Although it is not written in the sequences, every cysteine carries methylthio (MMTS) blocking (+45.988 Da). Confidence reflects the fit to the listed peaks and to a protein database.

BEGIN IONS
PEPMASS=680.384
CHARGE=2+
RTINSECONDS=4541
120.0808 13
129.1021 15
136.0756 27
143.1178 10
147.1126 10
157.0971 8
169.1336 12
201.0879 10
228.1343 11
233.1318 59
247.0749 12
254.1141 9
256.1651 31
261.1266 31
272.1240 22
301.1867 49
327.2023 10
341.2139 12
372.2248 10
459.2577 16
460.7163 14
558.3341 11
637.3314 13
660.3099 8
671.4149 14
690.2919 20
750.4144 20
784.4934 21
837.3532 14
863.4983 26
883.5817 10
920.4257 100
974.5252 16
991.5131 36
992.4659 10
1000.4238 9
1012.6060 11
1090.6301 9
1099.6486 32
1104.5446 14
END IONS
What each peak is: {"y1 +K": 147.1126, "y3 +PG": 301.1867, "y4 +A": 372.2248, "y5 +S": 459.2577, "y6 +V": 558.3341, "y7 +L": 671.4149, "y8 +L": 784.4934, "y10 +EV": 1012.6060, "y11 +S": 1099.6486, "b2 +M(+15.99)L": 261.1266, "y1-H2O": 129.1021, "y7-H2O 2+": 327.2023, "a2": 233.1318}
Rank 1: M(+15.99)LSEVLLVSAPGK
ID confidence: confident, 99%
Matched intensity: 37% | Observed mass: 1358.753 Da | Residues whose order the peaks leave open: M1-L2, E4-V5, P11-G12
Likely also present: EAAVQLINNYVK (2+, m/z 681.38): b2 201.0879, b3 272.1240, y5 637.3314, y6 750.4144, y7 863.4983, y9 1090.6301

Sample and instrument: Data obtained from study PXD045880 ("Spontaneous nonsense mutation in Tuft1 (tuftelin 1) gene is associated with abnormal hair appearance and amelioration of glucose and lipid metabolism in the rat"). The sample is from Rattus norvegicus. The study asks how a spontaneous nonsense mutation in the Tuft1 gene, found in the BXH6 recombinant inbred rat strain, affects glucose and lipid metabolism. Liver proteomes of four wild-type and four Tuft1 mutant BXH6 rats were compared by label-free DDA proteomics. Experimental condition: strain: BXH6 recombinant inbred; material: liver; genotype: wild type. For digestion, trypsin was used. Acquisition details: instrument Orbitrap Exploris 480, fragmentation HCD.